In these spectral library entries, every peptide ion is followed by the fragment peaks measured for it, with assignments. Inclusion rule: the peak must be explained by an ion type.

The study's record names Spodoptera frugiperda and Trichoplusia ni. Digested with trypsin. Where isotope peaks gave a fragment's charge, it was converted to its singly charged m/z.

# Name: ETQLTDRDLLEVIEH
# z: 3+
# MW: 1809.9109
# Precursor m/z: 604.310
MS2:
mz 1452.771 abund 75 "y12"
mz 1339.688 abund 134 "y11"
mz 941.431 abund 136 "b8-H2O"
mz 626.315 abund 93 "y5"
mz 497.273 abund 110 "y4"
mz 488.210 abund 75 "TDRD internal"
mz 398.203 abund 157 "y3"
mz 341.146 abund 191 "b3-H2O"
mz 285.119 abund 273 "y2"
mz 267.109 abund 366 "y2-H2O"
mz 243.134 abund 82 "LE internal"
mz 240.135 abund 79 "y4-H2O++"
mz 215.139 abund 73 "LT internal"
mz 213.087 abund 107 "b2-H2O"
mz 203.103 abund 76 "a2"
mz 156.077 abund 1000 "y1"
mz 110.072 abund 438 "imm. H"
Conf.: 99%

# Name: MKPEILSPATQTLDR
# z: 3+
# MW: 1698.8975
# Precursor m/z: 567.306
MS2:
mz 1083.578 abund 122 "y10-H2O"
mz 988.504 abund 200 "y9"
mz 970.495 abund 234 "y9-H2O"
mz 901.474 abund 867 "y8"
mz 883.462 abund 819 "y8-H2O"
mz 804.420 abund 495 "y7"
mz 799.438 abund 212 "b7"
mz 786.406 abund 272 "y7-H2O"
mz 781.424 abund 169 "b7-H2O"
mz 733.383 abund 932 "y6"
mz 715.370 abund 152 "y6-H2O"
mz 632.336 abund 460 "y5"
mz 615.310 abund 258 "y5-NH3"
mz 614.324 abund 228 "y5-H2O"
mz 582.298 abund 109 "b5-NH3"
mz 540.305 abund 201 "PEILS internal"
mz 504.278 abund 883 "y4"
mz 453.272 abund 247 "PEIL internal"
mz 403.230 abund 320 "y3"
mz 340.187 abund 881 "PEI internal"
mz 290.146 abund 184 "y2"
mz 273.119 abund 117 "y2-NH3"
mz 260.143 abund 188 "b2"
mz 230.114 abund 148 "TQ internal"
mz 227.103 abund 1000 "PE internal"
mz 199.108 abund 252 "PE-CO internal"
mz 185.092 abund 135 "SP internal"
mz 175.119 abund 902 "y1"
mz 169.097 abund 271 "PA internal"
mz 141.102 abund 329 "PA-CO internal"
Conf.: 98%

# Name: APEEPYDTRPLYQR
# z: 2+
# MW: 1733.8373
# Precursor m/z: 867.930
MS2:
mz 1734.842 abund 1000 "prec"
mz 1663.803 abund 74 "y13"
mz 1566.752 abund 38 "y12"
mz 1437.714 abund 135 "y11"
mz 1419.701 abund 60 "y11-H2O"
mz 1308.669 abund 428 "y10"
mz 1291.646 abund 170 "y10-NH3"
mz 1031.521 abund 39 "y8-NH3"
mz 933.527 abund 756 "y7"
mz 916.501 abund 92 "y7-NH3"
mz 802.321 abund 77 "b7"
mz 676.377 abund 211 "y5"
mz 427.183 abund 99 "b4"
mz 376.150 abund 51 "PYD internal"
mz 356.145 abund 114 "PEE internal"
mz 298.139 abund 103 "b3"
mz 280.129 abund 66 "b3-H2O"
mz 227.103 abund 113 "PE internal"
mz 199.108 abund 48 "PE-CO internal"
mz 175.119 abund 243 "y1"
mz 169.097 abund 110 "b2"
mz 141.102 abund 102 "a2"
mz 136.076 abund 58 "imm. Y"
mz 112.087 abund 33 "imm. R-NH3"
Conf.: 99%